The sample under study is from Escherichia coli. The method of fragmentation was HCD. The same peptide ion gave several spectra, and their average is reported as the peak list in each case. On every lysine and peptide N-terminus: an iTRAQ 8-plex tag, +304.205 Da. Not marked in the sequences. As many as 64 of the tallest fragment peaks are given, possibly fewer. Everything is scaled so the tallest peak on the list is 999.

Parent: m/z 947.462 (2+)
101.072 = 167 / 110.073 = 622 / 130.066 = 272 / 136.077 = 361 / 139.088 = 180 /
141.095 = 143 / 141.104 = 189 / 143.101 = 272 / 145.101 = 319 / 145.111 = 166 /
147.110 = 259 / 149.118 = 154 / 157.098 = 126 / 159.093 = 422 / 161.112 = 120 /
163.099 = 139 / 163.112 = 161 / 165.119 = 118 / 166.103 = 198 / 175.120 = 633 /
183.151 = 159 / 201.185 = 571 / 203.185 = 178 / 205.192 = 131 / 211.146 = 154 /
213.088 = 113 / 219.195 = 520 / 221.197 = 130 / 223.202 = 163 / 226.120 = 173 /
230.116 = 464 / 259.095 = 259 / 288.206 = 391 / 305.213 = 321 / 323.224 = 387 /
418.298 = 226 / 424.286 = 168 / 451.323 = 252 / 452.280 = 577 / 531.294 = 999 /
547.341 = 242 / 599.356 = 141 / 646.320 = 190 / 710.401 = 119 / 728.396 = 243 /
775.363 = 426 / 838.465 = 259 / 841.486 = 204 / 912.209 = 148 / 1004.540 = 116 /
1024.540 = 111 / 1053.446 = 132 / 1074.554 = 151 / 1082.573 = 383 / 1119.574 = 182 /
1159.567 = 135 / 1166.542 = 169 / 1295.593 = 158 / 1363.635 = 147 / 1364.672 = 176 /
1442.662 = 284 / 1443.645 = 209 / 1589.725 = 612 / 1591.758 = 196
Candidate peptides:
1) FFELYDEN[+0.9840]NELR, probability 0.99
Modified residues: deamidation on N8
Elemental formula: C79[13C]7H124N19[15N]O28
Protein: Oligopeptidase A (prlC, P27298)
Protein's organism: Escherichia coli
Residues the ladder does not order: N9-E10
Marked peaks:
101.072 = 167 (unknown) / 110.073 = 622 (unknown) / 130.066 = 272 (unknown) / 136.077 = 361 (imm Y) / 139.088 = 180 (unknown) /
141.095 = 143 (unknown) / 141.104 = 189 (unknown) / 143.101 = 272 (unknown) / 145.101 = 319 (unknown) / 145.111 = 166 (unknown) /
147.110 = 259 (unknown) / 149.118 = 154 (unknown) / 157.098 = 126 (unknown) / 159.093 = 422 (unknown) / 161.112 = 120 (unknown) /
163.099 = 139 (unknown) / 163.112 = 161 (unknown) / 165.119 = 118 (unknown) / 166.103 = 198 (unknown) / 175.120 = 633 (y1) /
183.151 = 159 (unknown) / 201.185 = 571 (unknown) / 203.185 = 178 (unknown) / 205.192 = 131 (unknown) / 211.146 = 154 (unknown) /
213.088 = 113 (unknown) / 219.195 = 520 (unknown) / 221.197 = 130 (unknown) / 223.202 = 163 (unknown) / 226.120 = 173 (unknown) /
230.116 = 464 (unknown) / 259.095 = 259 (unknown) / 288.206 = 391 (y2) / 305.213 = 321 (intact tag) / 323.224 = 387 (unknown) /
418.298 = 226 (unknown) / 424.286 = 168 (a1) / 451.323 = 252 (unknown) / 452.280 = 577 (b1) / 531.294 = 999 (y4) /
547.341 = 242 (unknown) / 599.356 = 141 (b2) / 646.320 = 190 (y5) / 710.401 = 119 (b3-H2O) / 728.396 = 243 (b3) /
775.363 = 426 (y6) / 838.465 = 259 (unknown) / 841.486 = 204 (b4) / 912.209 = 148 (unknown) / 1004.540 = 116 (b5) /
1024.540 = 111 (unknown) / 1053.446 = 132 (y8) / 1074.554 = 151 (unknown) / 1082.573 = 383 (unknown) / 1119.574 = 182 (b6) /
1159.567 = 135 (unknown) / 1166.542 = 169 (y9) / 1295.593 = 158 (y10) / 1363.635 = 147 (b8) / 1364.672 = 176 (unknown) /
1442.662 = 284 (y11) / 1443.645 = 209 (y11 M+1) / 1589.725 = 612 (b10-NH3) / 1591.758 = 196 (unknown)